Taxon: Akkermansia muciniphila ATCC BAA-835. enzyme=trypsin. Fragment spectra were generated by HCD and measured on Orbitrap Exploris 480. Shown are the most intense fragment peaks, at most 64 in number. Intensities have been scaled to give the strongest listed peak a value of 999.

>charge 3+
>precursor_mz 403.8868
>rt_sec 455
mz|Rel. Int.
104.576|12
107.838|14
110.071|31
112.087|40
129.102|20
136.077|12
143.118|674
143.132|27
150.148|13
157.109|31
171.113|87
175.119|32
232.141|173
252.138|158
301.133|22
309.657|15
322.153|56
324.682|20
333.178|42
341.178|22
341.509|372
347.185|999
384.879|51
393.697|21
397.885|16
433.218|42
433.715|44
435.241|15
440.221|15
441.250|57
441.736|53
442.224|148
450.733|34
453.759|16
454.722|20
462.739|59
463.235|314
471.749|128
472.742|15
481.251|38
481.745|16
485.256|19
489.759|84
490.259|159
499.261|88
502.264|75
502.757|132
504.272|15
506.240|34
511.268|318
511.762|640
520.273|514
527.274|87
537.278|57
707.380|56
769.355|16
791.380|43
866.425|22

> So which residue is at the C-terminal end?
Arginine, R.

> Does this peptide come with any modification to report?
No, there is none to report.

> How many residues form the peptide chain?
A total of 11 residues.

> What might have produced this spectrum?
GLPPRADRDGR (high)

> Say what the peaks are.
175.119 [y1 +R]; 232.141 [y2 +G]; 252.138 [y4++ +RD]; 309.657 [y5++ +D]; 471.749 [y8++ +PRA]; 520.273 [y9++ +P]; 347.185 [y9+++]; 384.879 [y10+++ +L]; 171.113 [b2 +GL]; 707.380 [b7]; 489.759 [b9++ +RD]; 157.109 [y1-H2O]; 485.256 [y4-H2O]; 301.133 [y5-NH3++]; 462.739 [y8-H2O++]; 463.235 [y8-NH3++]; 511.268 [y9-H2O++]; 511.762 [y9-NH3++]; 481.251 [b9-NH3++]; 143.118 [a2]; 397.885 [precursor-H2O+++]; 537.278 [int(PPRAD)]; 112.087 [imm R-NH3]